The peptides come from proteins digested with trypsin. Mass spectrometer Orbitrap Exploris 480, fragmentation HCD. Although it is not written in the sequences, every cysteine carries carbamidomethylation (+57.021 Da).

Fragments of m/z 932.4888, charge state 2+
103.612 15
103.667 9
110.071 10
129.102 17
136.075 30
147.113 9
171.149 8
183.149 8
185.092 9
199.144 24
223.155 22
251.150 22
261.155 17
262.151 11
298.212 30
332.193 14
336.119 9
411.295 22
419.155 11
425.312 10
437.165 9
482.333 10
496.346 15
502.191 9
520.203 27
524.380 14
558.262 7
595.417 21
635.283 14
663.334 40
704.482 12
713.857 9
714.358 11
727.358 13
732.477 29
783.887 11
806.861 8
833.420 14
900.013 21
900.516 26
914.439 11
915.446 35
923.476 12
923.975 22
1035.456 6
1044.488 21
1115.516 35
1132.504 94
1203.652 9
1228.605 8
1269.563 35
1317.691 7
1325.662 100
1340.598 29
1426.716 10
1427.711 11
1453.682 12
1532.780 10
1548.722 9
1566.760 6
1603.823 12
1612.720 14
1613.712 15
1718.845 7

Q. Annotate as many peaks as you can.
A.
147.11: y1
261.16: y2
332.19: y3
1035.46: y9
1132.50: y10
1269.56: y11
635.28: y11++
1340.60: y12
1453.68: y13
1566.76: y14
783.89: y14++
833.42: y15++
199.14: b2
298.21: b3
411.30: b4
524.38: b5
595.42: b6
732.48: b7
1203.65: b11
1317.69: b12
1532.78: b14
1603.82: b15
129.10: y1-H2O
171.15: a2
704.48: a7
923.48: precursor-H2O++
923.98: precursor-NH3++
425.31: internal VVLL
110.07: Imm-H

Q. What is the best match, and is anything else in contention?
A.
1. VVVLLAHPNMENSQANK	firm

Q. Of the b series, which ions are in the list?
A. b2, b3, b4, b5, b6, b7, b11, b12, b14 and b15.

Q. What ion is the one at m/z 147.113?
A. m/z 147.113 corresponds to y1, i.e. the last residue (K), charge 1+.

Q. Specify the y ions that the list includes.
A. y1, y2, y3, y9, y10, y11, y12, y13, y14 and y15.

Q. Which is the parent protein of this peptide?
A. Flavodoxin-like protein (HMPREF2531_05386, A0A139KN26, Bacteroides intestinalis), residues 42 to 58 (other genes whose proteins hold it: 6).